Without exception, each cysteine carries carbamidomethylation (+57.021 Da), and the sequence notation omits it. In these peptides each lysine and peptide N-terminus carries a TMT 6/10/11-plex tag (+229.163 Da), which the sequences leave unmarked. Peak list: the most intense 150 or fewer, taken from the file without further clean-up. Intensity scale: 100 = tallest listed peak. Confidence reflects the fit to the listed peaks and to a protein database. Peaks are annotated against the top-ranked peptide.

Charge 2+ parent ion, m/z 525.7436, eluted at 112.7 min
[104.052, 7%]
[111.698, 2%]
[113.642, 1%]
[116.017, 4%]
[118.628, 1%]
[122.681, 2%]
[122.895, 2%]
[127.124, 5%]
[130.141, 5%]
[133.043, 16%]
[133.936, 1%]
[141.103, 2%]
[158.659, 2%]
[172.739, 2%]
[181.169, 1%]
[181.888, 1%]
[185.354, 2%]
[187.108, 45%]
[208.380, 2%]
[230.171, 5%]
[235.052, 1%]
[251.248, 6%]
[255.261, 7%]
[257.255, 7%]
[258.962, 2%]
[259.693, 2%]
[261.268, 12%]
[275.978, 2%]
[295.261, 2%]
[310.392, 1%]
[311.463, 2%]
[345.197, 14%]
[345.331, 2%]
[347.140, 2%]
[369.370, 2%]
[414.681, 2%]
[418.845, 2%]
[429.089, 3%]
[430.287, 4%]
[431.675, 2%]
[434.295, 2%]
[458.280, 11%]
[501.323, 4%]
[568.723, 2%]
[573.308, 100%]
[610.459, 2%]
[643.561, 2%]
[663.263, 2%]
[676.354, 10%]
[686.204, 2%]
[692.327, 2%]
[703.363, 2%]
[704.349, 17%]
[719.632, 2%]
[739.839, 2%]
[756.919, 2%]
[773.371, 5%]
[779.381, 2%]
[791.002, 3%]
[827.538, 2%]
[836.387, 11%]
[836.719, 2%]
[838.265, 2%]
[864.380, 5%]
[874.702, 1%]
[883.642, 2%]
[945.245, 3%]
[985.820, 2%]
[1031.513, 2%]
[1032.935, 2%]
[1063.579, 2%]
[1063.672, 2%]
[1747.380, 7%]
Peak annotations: 104.052 is imm(M); 127.124 is tag reporter; 130.141 is tag reporter; 133.043 is imm(C(cam)); 187.108 is y2; 230.171 is whole tag; 345.197 is b1; 347.140 is y3; 430.287 is a2; 458.280 is b2; 573.308 is b3; 676.354 is a4; 704.349 is b4; 836.387 is a5; 864.380 is b5
Call: DIDMCPA, 0.85 / anything else, 0.15
Elemental formula: C40[13C]4H72N9[15N]O15S2; Theoretical neutral mass: 1049.4725 Da; Explained intensity: 64%; Source protein: Saposin (MGAL_10B011361, A0A8B6D0W8); Protein positions: 767-773; Protein's organism: Mytilus galloprovincialis; Measured neutral mass: 1049.473 Da; Termini: one end was not made by the enzyme

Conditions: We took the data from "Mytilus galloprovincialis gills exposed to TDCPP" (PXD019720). Sample origin: Mytilus galloprovincialis. Experimental condition: run type: fraction series; material: gills; mixed conditions: control, solvent control (acetone) and TDCPP 10 µg/L at 7 and 28 days; extract: high pH reversed-phase peptide fraction; fraction: fraction 1. Protein digestion was performed with trypsin. The measurements were made on LTQ Orbitrap Elite.